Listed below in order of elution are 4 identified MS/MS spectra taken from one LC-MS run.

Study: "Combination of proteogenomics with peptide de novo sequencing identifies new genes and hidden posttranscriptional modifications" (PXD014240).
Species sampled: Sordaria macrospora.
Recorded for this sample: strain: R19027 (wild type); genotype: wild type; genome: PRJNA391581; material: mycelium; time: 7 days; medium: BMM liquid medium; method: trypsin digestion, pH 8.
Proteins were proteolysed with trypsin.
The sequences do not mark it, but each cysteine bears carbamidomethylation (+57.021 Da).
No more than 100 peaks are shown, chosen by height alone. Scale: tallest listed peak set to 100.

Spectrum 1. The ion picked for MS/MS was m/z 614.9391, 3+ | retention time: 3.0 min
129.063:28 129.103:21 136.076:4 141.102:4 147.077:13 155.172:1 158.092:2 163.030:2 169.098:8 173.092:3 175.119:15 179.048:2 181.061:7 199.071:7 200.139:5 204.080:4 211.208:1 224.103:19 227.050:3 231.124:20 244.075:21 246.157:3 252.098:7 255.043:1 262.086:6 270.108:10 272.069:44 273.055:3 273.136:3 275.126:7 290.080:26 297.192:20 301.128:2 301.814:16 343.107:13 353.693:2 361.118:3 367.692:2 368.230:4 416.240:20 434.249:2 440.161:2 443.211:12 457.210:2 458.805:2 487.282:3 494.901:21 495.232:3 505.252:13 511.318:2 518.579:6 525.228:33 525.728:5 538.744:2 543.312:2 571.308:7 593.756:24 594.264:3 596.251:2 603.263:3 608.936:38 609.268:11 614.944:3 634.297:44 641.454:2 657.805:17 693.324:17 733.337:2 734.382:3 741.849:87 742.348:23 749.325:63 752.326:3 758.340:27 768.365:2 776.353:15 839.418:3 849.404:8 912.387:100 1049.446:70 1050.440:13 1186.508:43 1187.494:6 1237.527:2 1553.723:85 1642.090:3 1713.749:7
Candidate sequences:
* ECAPAKHHYDECVAR (0.99)
Matched intensity: 75%
Organism: Sordaria macrospora
Matched peaks: 136.076 (imm. Y) | 141.102 (internal AP-CO) | 158.092 (y1-NH3) | 169.098 (internal AP) | 175.119 (y1) | 200.139 (internal AK) | 246.157 (y2) | 262.086 (a2) | 272.069 (b2-H2O) | 273.136 (internal HY-CO) | 275.126 (internal HH) | 290.080 (b2) | 297.192 (internal PAK) | 301.128 (internal HY) | 343.107 (b3-H2O) | 361.118 (b3) | 368.230 (internal APAK) | 434.249 (internal PAKH) | 440.161 (b4-H2O) | 457.210 (b8-H2O++) | 494.901 (y12+++) | 495.232 (y12+++ iso1) | 505.252 (y4) | 518.579 (y13+++) | 525.228 (y8++) | 525.728 (y8++ iso1) | 538.744 (b9-H2O++) | 571.308 (internal PAKHH) | 593.756 (y9++) | 596.251 (b10-H2O++) | 608.936 (precursor-H2O+++) | 609.268 (precursor-H2O+++ iso1) | 634.297 (y5) | 657.805 (y10++) | 693.324 (y11++) | 733.337 (y12-NH3++) | 741.849 (y12++) | 742.348 (y12++ iso1) | 749.325 (y6) | 768.365 (y13-H2O++) | 776.353 (b7-H2O) | 912.387 (y7) | 1049.446 (y8) | 1186.508 (y9) | 1553.723 (y13) | 1713.749 (y14)

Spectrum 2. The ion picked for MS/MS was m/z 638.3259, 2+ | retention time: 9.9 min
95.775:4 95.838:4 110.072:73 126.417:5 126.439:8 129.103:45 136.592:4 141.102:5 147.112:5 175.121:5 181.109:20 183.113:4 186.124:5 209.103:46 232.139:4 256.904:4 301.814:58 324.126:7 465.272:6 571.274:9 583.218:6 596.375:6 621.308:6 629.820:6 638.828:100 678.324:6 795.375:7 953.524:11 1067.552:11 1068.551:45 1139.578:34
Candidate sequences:
* HADEEVIIHGR (0.90)
Matched intensity: 31%
Organism: Sordaria macrospora
Matched peaks: 110.072 (imm. H) | 175.121 (y1) | 181.109 (a2) | 209.103 (b2) | 232.139 (y2) | 324.126 (b3) | 629.820 (precursor-NH3++) | 1067.552 (y9)

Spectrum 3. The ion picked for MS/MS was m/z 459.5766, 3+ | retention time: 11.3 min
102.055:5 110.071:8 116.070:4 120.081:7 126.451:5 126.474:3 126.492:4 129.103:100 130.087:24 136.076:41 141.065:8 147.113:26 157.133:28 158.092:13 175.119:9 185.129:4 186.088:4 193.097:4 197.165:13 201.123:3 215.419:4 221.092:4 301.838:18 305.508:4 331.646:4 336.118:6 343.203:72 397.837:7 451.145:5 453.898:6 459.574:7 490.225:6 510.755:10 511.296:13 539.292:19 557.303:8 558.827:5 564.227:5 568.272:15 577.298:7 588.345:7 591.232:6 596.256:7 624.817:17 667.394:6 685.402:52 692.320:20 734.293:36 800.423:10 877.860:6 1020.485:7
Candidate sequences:
* KLDGYDPERGVK (0.99)
Matched intensity: 65%
Organism: Sordaria macrospora
Matched peaks: 102.055 (imm. E) | 129.103 (y1-H2O) | 130.087 (y1-NH3) | 136.076 (imm. Y) | 147.113 (y1) | 193.097 (internal GY-CO) | 221.092 (internal GY) | 336.118 (internal DGY) | 343.203 (y6++) | 451.145 (internal DGYD) | 453.898 (precursor-NH3+++) | 459.574 (precursor+++) | 510.755 (y9++) | 539.292 (internal PERGV) | 568.272 (y10++) | 577.298 (b5) | 588.345 (y5) | 624.817 (y11++) | 667.394 (y6-H2O) | 685.402 (y6) | 692.320 (b6) | 800.423 (y7)

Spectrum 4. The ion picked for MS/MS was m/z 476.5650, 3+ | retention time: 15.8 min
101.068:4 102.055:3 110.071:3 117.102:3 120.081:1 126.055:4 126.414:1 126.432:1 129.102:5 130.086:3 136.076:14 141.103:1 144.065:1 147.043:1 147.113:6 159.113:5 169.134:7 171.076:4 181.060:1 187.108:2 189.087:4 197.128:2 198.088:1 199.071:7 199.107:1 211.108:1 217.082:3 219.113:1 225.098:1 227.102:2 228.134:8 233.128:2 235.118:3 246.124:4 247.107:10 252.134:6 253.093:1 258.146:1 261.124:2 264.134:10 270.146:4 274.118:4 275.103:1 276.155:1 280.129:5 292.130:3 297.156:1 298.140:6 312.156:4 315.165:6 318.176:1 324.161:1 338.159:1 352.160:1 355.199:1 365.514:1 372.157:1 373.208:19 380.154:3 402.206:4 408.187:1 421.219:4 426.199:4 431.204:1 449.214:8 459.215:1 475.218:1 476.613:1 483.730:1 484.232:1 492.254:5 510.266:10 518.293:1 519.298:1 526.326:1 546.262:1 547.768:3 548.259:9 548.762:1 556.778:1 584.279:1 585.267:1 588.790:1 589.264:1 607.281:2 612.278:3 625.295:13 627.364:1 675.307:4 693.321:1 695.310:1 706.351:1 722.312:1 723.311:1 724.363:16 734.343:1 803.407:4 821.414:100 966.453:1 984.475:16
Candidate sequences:
* ESVQYPVDHPEK (0.99)
Matched intensity: 78%
Organism: Sordaria macrospora
Matched peaks: 102.055 (a1) | 110.071 (imm. H) | 129.102 (y1-H2O) | 130.086 (y1-NH3) | 136.076 (imm. Y) | 147.113 (y1) | 169.134 (internal PV-CO) | 187.108 (y3++) | 189.087 (a2) | 197.128 (internal PV) | 199.071 (b2-H2O) | 199.107 (internal PE-CO) | 217.082 (b2) | 225.098 (internal DH-CO) | 227.102 (internal PE) | 228.134 (internal VQ) | 233.128 (internal YP-CO) | 235.118 (internal HP) | 253.093 (internal DH) | 258.146 (y2-H2O) | 261.124 (internal YP) | 264.134 (internal QY-CO) | 276.155 (y2) | 292.130 (internal QY) | 297.156 (internal SVQ-H2O) | 298.140 (b3-H2O) | 312.156 (internal PVD) | 315.165 (internal SVQ) | 352.160 (internal VDH) | 355.199 (y3-H2O) | 373.208 (y3) | 402.206 (y7-H2O++) | 426.199 (b4-H2O) | 449.214 (internal PVDH) | 475.218 (internal YPVD) | 484.232 (y8-NH3++) | 492.254 (y4-H2O) | 510.266 (y4) | 547.768 (y9-H2O++) | 548.259 (y9-NH3++) | 548.762 (y9-NH3++ iso1) | 556.778 (y9++) | 589.264 (b5-H2O) | 607.281 (b5) | 625.295 (y5) | 675.307 (internal PVDHPE) | 706.351 (y6-H2O) | 724.363 (y6) | 821.414 (y7) | 984.475 (y8)